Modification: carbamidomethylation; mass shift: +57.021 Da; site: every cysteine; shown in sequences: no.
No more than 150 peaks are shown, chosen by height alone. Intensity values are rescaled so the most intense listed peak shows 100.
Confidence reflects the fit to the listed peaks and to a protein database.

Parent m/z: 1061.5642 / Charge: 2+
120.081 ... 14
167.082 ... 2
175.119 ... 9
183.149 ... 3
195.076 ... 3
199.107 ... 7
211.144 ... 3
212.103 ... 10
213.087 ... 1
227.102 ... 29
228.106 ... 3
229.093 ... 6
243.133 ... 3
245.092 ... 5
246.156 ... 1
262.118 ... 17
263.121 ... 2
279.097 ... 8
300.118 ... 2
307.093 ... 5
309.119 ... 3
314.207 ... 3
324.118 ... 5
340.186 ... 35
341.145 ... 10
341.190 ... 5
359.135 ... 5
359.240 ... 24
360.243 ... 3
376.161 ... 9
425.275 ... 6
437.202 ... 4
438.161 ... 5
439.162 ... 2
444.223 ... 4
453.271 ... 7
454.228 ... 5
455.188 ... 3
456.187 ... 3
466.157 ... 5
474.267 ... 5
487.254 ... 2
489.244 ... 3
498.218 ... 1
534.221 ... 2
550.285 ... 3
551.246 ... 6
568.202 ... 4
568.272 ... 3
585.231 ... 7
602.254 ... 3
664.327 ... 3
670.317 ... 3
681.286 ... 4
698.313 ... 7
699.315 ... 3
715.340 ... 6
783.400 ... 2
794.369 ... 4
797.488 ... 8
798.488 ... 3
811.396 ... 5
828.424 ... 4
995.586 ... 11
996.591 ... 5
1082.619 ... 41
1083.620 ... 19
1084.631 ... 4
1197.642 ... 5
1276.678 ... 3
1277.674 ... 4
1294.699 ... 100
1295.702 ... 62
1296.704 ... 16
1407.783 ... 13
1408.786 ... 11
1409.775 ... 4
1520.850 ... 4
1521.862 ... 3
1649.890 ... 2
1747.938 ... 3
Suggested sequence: FNNPELLPDSPTPIIDLAR
Estimated probability: 99%
Modifications: none | Source protein: TPM domain-containing protein (Synpcc7942_1090, Q31P99) | Protein positions: 28-46
Marked peaks: 120.08 = imm F, 175.12 = y1, 183.15 = internal LP-CO, 199.11 = internal PT, 211.14 = internal LP, 212.10 = internal NP, 213.09 = internal PD, 227.10 = internal PE, 228.11 = internal PE 13C, 229.09 = internal NN, 243.13 = internal EL, 245.09 = b2-NH3, 246.16 = y2, 262.12 = b2, 263.12 = b2 13C, 300.12 = internal PDS, 340.19 = internal PEL, 341.15 = internal NPE, 341.19 = internal PEL 13C, 359.14 = b3-NH3, 359.24 = y3, 360.24 = y3 13C, 376.16 = b3, 425.28 = internal TPII, 453.27 = internal PELL, 454.23 = internal NPEL, 455.19 = internal NNPE, 474.27 = y4, 498.22 = internal PDSPT, 585.23 = b5-NH3, 602.25 = b5, 698.31 = b6-NH3, 699.32 = b6-NH3 13C, 715.34 = b6, 797.49 = y7, 798.49 = y7 13C, 811.40 = b7-NH3, 828.42 = b7, 995.59 = y9, 996.59 = y9 13C, 1082.62 = y10, 1083.62 = y10 13C, 1084.63 = y10 13C2, 1197.64 = y11, 1276.68 = y12-H2O, 1277.67 = y12-NH3, 1294.70 = y12, 1295.70 = y12 13C, 1296.70 = y12 13C2, 1407.78 = y13, 1408.79 = y13 13C

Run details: Sample from Synechococcus elongatus PCC 7942 = FACHB-805. The sample: strain: PCC 7942; material: isolated thylakoid membranes; genotype: wild type; medium: BG11; treatment: growth light (40 µmol photons m-2 s-1); time: 14 days. Digestion: trypsin. The measurements were made on Q Exactive.